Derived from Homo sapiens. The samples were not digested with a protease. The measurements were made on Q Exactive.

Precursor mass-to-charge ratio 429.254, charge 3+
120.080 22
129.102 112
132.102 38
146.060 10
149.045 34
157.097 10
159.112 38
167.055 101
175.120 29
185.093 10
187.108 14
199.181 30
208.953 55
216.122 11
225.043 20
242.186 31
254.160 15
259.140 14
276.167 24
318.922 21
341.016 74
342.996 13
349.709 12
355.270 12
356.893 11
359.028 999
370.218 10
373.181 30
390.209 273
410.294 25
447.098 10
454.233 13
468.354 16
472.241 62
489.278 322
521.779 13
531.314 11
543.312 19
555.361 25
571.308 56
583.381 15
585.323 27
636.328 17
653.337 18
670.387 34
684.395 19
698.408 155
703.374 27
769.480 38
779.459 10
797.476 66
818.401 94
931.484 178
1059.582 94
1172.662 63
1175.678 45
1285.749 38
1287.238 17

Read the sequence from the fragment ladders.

Neutral precursor mass: 1284.740 Da, from m/z 429.254 at charge 3+.

y ions in order from the C-terminus, measured from water plus a proton (19.018):
y1 175.120: +156.102 = R
y2 276.167: +101.047 = T
y3 390.209: +114.042 = N
y4 489.278: +99.069 = V
y6 703.374: +214.096 = a gap (could be D + V, in either order)
y7 818.401: +115.027 = D
y8 931.484: +113.083 = L/I
y9 1059.582: +128.098 = K
y10 1172.662: +113.080 = L/I
The whole peptide (MH+) lies 113.09 above the last y ion, matching L/I

The b ions, taken from the N-terminus, build up from a proton (1.007):
b 355.270: +354.263 = a stretch that the mass alone does not identify
b 468.354: +113.084 = L/I
b 583.381: +115.027 = D
b 698.408: +115.027 = D
b 797.476: +99.068 = V

Record: peptide ILKIDDVVNTR, matched; mass 1284.740 Da, calculated. These steps cannot tell L from I.

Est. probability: 99%
Assigned peaks:
- y1, 175.120
- a2, 199.181
- int(LK), 242.186
- y2-NH3, 259.140
- y2, 276.167
- b6^2+, 349.709
- b3, 355.270
- y3-NH3, 373.181
- y3, 390.209
- b4, 468.354
- int(KIDD), 472.241
- y4, 489.278
- y9-NH3^2+, 521.779
- b5, 583.381
- b6, 698.408
- y6, 703.374
- a7, 769.480
- b7-H2O, 779.459
- b7, 797.476
- y7, 818.401
- y8, 931.484
- y9, 1059.582
- y10, 1172.662
- parent, 1285.749